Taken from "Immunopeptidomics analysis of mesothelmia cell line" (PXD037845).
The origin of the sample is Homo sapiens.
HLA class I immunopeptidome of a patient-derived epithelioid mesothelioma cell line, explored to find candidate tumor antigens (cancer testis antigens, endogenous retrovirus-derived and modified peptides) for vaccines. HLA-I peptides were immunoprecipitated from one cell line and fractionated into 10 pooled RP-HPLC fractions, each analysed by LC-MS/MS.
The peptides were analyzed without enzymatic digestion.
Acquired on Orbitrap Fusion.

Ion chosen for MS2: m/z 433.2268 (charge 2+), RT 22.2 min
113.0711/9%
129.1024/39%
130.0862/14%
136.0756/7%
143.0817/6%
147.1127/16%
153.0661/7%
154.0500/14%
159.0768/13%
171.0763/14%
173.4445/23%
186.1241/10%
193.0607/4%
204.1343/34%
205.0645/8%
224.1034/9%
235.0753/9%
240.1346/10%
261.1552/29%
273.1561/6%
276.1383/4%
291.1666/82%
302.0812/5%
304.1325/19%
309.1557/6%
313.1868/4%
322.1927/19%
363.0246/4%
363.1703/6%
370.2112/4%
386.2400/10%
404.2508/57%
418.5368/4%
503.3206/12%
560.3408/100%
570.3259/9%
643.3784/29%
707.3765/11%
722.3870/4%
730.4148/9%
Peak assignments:
ion	m/z
y1-H2O	129.1024
y1-NH3	130.0862
y1	147.1127
b2	159.0768
y2-H2O	186.1241
y2	204.1343
internal M[Oxidation]G	205.0645
internal SM[Oxidation]	235.0753
y3-H2O	273.1561
y3	291.1666
internal M[Oxidation]GV	304.1325
y4-H2O	386.2400
y4	404.2508
y5	503.3206
y6	560.3408
y7-CH4SO	643.3784
y7	707.3765
y8-CH4SO	730.4148
Peptide: ASM[Oxidation]GVLSGK
Conf.: high, 99%
PTMs: oxidation on M3 | Calculated monoisotopic mass: 864.4375 Da | Matched intensity: 70% | Bond coverage: 7 of 8 | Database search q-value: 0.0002 | From protein: TP53-binding protein 1 (TP53BP1, Q12888) | Location: 1659-1667 | Precursor neutral mass: 864.439 Da | Order not shown by the fragments: A1-S2